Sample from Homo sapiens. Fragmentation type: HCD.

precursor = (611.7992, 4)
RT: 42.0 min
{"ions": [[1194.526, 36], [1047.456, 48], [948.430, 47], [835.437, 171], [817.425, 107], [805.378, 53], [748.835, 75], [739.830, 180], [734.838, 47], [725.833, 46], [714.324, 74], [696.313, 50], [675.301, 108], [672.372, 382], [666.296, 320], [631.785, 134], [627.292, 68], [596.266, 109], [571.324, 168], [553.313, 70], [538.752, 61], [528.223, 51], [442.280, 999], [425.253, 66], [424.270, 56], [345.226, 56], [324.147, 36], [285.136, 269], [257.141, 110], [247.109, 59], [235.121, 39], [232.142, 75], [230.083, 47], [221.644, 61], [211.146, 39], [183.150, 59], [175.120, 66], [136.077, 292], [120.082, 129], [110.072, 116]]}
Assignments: 175.120 (y1), 232.142 (y2), 345.226 (y3), 442.280 (y4), 221.644 (y4++), 571.324 (y5), 672.372 (y6), 835.437 (y7), 285.136 (b2), 528.223 (b5), 627.292 (b6), 714.324 (b7), 948.430 (b9), 538.752 (b10++), 596.266 (b11++), 631.785 (b12++), 675.301 (b13++), 748.835 (b14++), 805.378 (b15++), 424.270 (y4-H2O), 425.253 (y4-NH3), 553.313 (y5-H2O), 817.425 (y7-H2O), 324.147 (b3-H2O), 696.313 (b7-H2O), 666.296 (b13-H2O++), 739.830 (b14-H2O++), 257.141 (a2), 183.150 (PL-CO internal), 211.146 (PL internal), 235.121 (PH internal), 110.072 (imm H), 120.082 (imm F), 136.077 (imm Y)
Proposed peptide: HFGGEVSPHQDASFLYTEPLGR
Probability: 99%
Lower-ranked matches: none close
Molecular formula: C110H158N30O34
Calculated mass: 2443.1557 Da
Share of listed intensity explained: 94%
Backbone bonds with an ion: 17 of 21
Species: Homo sapiens
Residues the ladder does not order: H1-F2, G3-E5, P8-H9